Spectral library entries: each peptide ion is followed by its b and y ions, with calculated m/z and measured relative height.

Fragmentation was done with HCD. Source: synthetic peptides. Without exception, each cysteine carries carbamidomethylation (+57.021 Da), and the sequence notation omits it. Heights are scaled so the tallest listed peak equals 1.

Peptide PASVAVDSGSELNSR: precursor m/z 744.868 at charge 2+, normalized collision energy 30
- pk 169.0972 0.41 "b2"
- pk 175.1190 0.16 "y1"
- pk 256.1292 0.60 "b3"
- pk 262.1510 0.10 "y2"
- pk 355.1976 0.32 "b4"
- pk 376.1939 0.06 "y3"
- pk 426.2347 0.40 "b5"
- pk 489.2780 0.07 "y4"
- pk 525.3031 0.16 "b6"
- pk 640.3301 0.08 "b7"
- pk 705.3526 0.10 "y6"
- pk 762.3741 0.31 "y7"
- pk 849.4061 0.60 "y8"
- pk 964.4330 1.00 "y9"
- pk 1063.5015 0.70 "y10"
- pk 1134.5386 0.93 "y11"
- pk 1233.6069 0.24 "y12"
- pk 1320.6390 0.33 "y13"
- pk 1391.6761 0.08 "y14"

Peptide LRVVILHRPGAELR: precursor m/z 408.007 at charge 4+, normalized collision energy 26
- pk 175.1190 0.05 "y1"
- pk 234.6683 0.02 "b4²⁺"
- pk 270.1924 0.03 "b2"
- pk 288.2030 0.11 "y2"
- pk 291.2103 0.02 "b5²⁺"
- pk 312.5105 0.12 "y8³⁺"
- pk 321.6821 0.01 "y6²⁺"
- pk 329.8907 0.01 "b8³⁺"
- pk 350.2052 0.14 "y9³⁺"
- pk 369.2609 0.10 "b3"
- pk 387.8999 0.04 "y10³⁺"
- pk 399.7327 0.10 "y7²⁺"
- pk 416.2818 0.01 "b7²⁺"
- pk 417.2456 0.02 "y3"
- pk 447.9420 0.02 "b12³⁺"
- pk 468.2621 1.00 "y8²⁺"
- pk 468.3293 0.44 "b4"
- pk 494.3324 0.01 "b8²⁺"
- pk 505.9792 0.02 "y13³⁺"
- pk 524.8041 0.80 "y9²⁺"
- pk 545.3042 0.01 "y5"
- pk 581.3462 0.11 "y10²⁺"
- pk 581.4133 0.30 "b5"
- pk 642.3569 0.06 "y6"
- pk 671.4093 0.01 "b12²⁺"
- pk 694.4974 0.05 "b6"

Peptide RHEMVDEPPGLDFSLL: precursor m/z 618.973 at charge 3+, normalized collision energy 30
- pk 132.1019 0.69 "y1"
- pk 245.1860 0.30 "y2"
- pk 277.6288 0.07 "b4²⁺"
- pk 384.6765 0.19 "b6²⁺"
- pk 423.2099 0.08 "b3"
- pk 449.1978 0.18 "b7²⁺"
- pk 497.7242 0.38 "b8²⁺"
- pk 554.2504 0.15 "b4"
- pk 574.7613 0.45 "b10²⁺"
- pk 631.3033 0.22 "b11²⁺"
- pk 653.3188 0.25 "b5"
- pk 688.8168 0.75 "b12²⁺"
- pk 762.3510 0.10 "b13²⁺"
- pk 768.3458 0.46 "b6"
- pk 805.8670 0.10 "b14²⁺"
- pk 861.4716 0.09 "y8"
- pk 897.3883 1.00 "b7"
- pk 958.5244 0.09 "y9"
- pk 994.4411 0.16 "b8"
- pk 1148.5153 0.16 "b10"
- pk 1261.5994 0.09 "b11"
- pk 1376.6263 0.08 "b12"

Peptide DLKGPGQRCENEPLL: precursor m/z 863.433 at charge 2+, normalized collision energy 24
- pk 229.1183 0.03 "b2"
- pk 245.1860 0.06 "y2"
- pk 342.2387 0.67 "y3"
- pk 357.2133 0.06 "b3"
- pk 414.2347 0.15 "b4"
- pk 471.2813 0.04 "y4"
- pk 585.3243 0.03 "y5"
- pk 628.2960 0.05 "b11²⁺"
- pk 685.3301 0.12 "y12²⁺"
- pk 692.8173 0.58 "b12²⁺"
- pk 696.3675 0.03 "b7"
- pk 741.3437 0.31 "b13²⁺"
- pk 749.3776 0.44 "y13²⁺"
- pk 797.8857 1.00 "b14²⁺"
- pk 805.9196 0.79 "y14²⁺"
- pk 852.4686 0.03 "b8"
- pk 1030.4987 0.04 "y8"
- pk 1141.5419 0.05 "b10"
- pk 1312.6315 0.09 "y11"
- pk 1369.6528 0.23 "y12"
- pk 1384.6274 0.22 "b12"

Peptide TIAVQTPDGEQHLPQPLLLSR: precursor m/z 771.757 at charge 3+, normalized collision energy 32
- pk 175.1190 0.07 "y1"
- pk 215.1390 0.54 "b2"
- pk 262.1510 0.05 "y2"
- pk 286.1761 0.56 "b3"
- pk 375.2350 0.06 "y3"
- pk 385.2445 0.07 "b4"
- pk 462.2873 0.02 "y8²⁺"
- pk 488.3191 0.05 "y4"
- pk 513.3031 0.01 "b5"
- pk 587.3588 0.01 "y10²⁺"
- pk 614.3508 0.01 "b6"
- pk 651.3881 0.02 "y11²⁺"
- pk 698.4559 0.21 "y6"
- pk 715.9094 0.01 "y12²⁺"
- pk 744.4201 0.13 "y13²⁺"
- pk 801.9335 0.04 "y14²⁺"
- pk 826.5145 0.02 "y7"
- pk 850.4600 0.43 "y15²⁺"
- pk 900.9838 0.19 "y16²⁺"
- pk 923.5673 1.00 "y8"
- pk 965.0131 0.05 "y17²⁺"
- pk 1014.5472 0.05 "y18²⁺"
- pk 1036.6514 0.17 "y9"
- pk 1050.0658 0.12 "y19²⁺"
- pk 1173.7102 0.09 "y10"
- pk 1301.7688 0.03 "y11"
- pk 1430.8114 0.01 "y12"
- pk 1487.8329 0.02 "y13"
- pk 1602.8599 0.01 "y14"
- pk 1699.9126 0.04 "y15"

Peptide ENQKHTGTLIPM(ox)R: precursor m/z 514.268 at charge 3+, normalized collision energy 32
- pk 175.1190 0.29 "y1"
- pk 210.1072 0.18 "y3²⁺"
- pk 244.0928 0.06 "b2"
- pk 322.1544 0.03 "y2"
- pk 419.2071 1.00 "y3"
- pk 505.2567 0.18 "b9²⁺"
- pk 532.2912 0.22 "y4"
- pk 585.3266 0.07 "y10²⁺"
- pk 645.3752 0.09 "y5"
- pk 706.3774 0.04 "y12²⁺"
- pk 746.4229 0.06 "y6"
- pk 803.4444 0.13 "y7"
- pk 896.4221 0.04 "b8"
- pk 1009.5061 0.04 "b9"

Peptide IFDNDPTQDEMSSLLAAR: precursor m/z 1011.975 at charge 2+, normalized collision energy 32
- pk 175.1190 0.18 "y1"
- pk 246.1561 0.30 "y2"
- pk 261.1598 0.36 "b2"
- pk 317.1932 0.54 "y3"
- pk 376.1867 0.23 "b3"
- pk 430.2773 0.31 "y4"
- pk 490.2296 0.08 "b4"
- pk 543.3613 0.13 "y5"
- pk 605.2566 0.48 "b5"
- pk 610.8006 0.01 "y11²⁺"
- pk 630.3933 0.23 "y6"
- pk 661.3245 0.02 "y12²⁺"
- pk 702.3093 0.03 "b6"
- pk 709.8508 0.44 "y13²⁺"
- pk 717.4254 0.41 "y7"
- pk 767.3643 0.06 "y14²⁺"
- pk 803.3570 0.02 "b7"
- pk 824.3858 0.01 "y15²⁺"
- pk 848.4658 0.32 "y8"
- pk 881.8992 0.01 "y16²⁺"
- pk 931.4156 0.04 "b8"
- pk 955.4335 0.03 "y17²⁺"
- pk 977.5084 0.40 "y9"
- pk 1092.5354 0.57 "y10"
- pk 1175.4851 0.03 "b10"
- pk 1220.5940 0.24 "y11"
- pk 1321.6416 0.19 "y12"
- pk 1418.6945 1.00 "y13"
- pk 1533.7213 0.09 "y14"
- pk 1647.7643 0.03 "y15"
- pk 1762.7913 0.03 "y16"